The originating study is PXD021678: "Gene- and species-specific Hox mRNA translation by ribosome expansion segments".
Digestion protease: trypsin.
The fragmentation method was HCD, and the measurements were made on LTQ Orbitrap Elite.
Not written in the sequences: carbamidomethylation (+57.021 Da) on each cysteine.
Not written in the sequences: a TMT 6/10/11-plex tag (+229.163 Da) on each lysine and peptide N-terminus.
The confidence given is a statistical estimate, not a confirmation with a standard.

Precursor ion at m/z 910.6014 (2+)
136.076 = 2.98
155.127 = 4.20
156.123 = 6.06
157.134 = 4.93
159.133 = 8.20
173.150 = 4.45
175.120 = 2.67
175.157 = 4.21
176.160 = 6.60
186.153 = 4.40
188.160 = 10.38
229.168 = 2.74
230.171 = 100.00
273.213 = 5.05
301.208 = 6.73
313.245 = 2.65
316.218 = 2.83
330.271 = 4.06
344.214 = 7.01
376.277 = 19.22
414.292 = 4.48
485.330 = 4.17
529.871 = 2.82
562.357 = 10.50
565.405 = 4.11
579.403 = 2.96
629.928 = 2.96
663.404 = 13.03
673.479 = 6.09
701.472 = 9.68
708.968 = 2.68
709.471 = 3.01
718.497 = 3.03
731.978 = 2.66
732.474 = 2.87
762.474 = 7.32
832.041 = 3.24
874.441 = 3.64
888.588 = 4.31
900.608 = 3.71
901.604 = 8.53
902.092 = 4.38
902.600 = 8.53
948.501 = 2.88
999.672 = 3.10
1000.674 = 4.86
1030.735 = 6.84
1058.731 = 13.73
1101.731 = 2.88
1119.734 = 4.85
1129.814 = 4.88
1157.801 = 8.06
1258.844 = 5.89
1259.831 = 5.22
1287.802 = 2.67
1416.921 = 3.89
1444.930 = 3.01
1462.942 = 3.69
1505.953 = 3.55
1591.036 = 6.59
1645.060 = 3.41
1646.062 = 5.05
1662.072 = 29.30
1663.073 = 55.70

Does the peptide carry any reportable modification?
No modifications to list.

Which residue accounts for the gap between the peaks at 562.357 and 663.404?
Between the peaks lies a gap of 101.047, matching threonine (T), for which the residue mass is 101.048.

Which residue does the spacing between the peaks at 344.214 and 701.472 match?
Gap of 357.258 observed, consistent with residue mass 357.258 for lysine (K) with a TMT 6/10/11-plex tag.

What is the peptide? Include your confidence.
NKKVTWK 0.99

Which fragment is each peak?
230.171 intact tag
316.218 a(1)
344.214 b(1)
376.277 y(1)
562.357 y(2)
579.403 b(4)++
629.928 b(5)++
663.404 y(3)
673.479 a(2)
701.472 b(2)
762.474 y(4)
901.604 p-H2O++
902.092 p-NH3++
902.600 p-NH3++ isotope
1030.735 a(3)
1058.731 b(3)
1101.731 y(5)-H2O
1119.734 y(5)
1157.801 b(4)
1258.844 b(5)
1444.930 b(6)

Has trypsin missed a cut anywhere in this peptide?
2 altogether: after K2 and K3.

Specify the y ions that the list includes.
y1, y2, y3, y4 and y5.

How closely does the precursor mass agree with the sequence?
Calculation gives m/z 910.6000, hence an error of +1.5 ppm.